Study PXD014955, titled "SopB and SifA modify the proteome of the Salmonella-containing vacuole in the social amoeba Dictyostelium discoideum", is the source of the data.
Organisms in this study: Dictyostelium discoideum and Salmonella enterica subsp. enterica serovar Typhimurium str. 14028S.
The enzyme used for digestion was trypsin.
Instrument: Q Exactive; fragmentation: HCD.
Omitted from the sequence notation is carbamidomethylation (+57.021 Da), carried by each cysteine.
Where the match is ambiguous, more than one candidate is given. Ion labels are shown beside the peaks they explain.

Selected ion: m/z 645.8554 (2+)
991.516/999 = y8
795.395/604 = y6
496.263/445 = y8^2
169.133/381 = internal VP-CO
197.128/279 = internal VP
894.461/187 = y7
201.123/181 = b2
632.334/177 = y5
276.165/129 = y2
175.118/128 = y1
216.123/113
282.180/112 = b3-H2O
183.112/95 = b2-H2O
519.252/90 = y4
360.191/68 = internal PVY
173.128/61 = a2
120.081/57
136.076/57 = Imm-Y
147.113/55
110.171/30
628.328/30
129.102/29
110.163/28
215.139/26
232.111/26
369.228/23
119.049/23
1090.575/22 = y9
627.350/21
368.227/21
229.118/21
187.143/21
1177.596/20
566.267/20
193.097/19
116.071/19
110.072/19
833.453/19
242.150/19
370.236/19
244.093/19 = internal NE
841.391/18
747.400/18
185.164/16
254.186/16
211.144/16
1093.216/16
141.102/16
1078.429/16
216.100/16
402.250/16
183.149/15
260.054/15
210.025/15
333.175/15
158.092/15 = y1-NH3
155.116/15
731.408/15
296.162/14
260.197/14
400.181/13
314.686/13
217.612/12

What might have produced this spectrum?
LSVPVYLNETR
Chance of being right: 0.99

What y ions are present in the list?
y1, y2, y4, y5, y6, y7, y8 and y9.

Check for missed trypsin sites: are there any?
It has none.

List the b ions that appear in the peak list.
b2.

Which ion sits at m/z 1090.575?
m/z 1090.575 is y9: the last 9 residues (VPVYLNETR), charge 1+.